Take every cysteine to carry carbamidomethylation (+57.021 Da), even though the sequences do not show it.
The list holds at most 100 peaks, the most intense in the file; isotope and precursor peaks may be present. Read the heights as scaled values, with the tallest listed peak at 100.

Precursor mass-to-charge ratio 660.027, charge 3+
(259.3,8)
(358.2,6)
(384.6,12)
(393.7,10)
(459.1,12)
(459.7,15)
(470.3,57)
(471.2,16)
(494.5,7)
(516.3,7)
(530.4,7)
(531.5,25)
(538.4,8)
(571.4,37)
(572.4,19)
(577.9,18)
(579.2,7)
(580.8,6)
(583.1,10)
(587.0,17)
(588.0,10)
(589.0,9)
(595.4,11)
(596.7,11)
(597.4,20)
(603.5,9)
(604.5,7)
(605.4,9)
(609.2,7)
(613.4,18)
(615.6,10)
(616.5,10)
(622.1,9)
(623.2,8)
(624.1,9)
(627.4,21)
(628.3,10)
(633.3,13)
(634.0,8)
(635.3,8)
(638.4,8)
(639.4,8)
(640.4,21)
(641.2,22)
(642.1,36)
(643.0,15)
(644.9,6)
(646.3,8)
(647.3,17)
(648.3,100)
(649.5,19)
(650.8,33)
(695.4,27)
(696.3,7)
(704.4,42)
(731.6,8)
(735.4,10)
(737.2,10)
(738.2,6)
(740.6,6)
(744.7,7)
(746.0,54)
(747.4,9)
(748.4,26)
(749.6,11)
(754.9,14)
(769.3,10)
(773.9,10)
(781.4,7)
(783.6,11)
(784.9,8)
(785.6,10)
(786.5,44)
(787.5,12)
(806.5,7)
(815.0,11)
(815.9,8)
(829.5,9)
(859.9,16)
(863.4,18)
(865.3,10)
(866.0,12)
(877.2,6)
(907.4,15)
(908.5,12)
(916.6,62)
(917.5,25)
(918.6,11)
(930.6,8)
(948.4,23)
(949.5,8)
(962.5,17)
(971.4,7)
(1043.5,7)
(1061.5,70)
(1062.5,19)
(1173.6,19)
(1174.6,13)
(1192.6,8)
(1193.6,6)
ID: LGSGVAAASAYLMQSTPLIK (prob. 90%)
Backbone bonds with an ion: 10 of 19
Protein's organism: Ceratopteris richardii
Observed mass: 1977.059 Da
Order not fixed by the main ion series: L1-A6, A10-Y11, Q14-S15, P17-L18
Fragment matches: y4 = 470.3, y4 isotope = 471.2, b12++ = 531.5, b7-H2O = 538.4, y5 = 571.4, b8-H2O = 609.2, b8 = 627.4, b8 isotope = 628.3, y11++ = 633.3, y6-H2O = 640.4, b15++ = 704.4, b16-H2O++ = 746.0, y14++ = 747.4, b16++ = 754.9, y7 = 786.5, y7 isotope = 787.5, b18++ = 859.9, b19++ = 916.6, y8 = 917.5, y8 isotope = 918.6, b11 = 948.4, b11 isotope = 949.5, b12-H2O = 1043.5, b12 = 1061.5, b12 isotope = 1062.5, b13 = 1192.6

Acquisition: The sample was prepared from Ceratopteris richardii. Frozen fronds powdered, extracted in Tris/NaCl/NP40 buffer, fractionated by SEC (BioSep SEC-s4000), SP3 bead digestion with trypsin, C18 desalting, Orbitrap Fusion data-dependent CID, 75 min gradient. Conditions of this sample: run type: fraction series; material: frond extract; extract: native extract, size exclusion chromatography. Proteolysis was carried out with trypsin. Source instrument: Orbitrap Fusion. The fragment scans are low resolution (about ±0.5 m/z).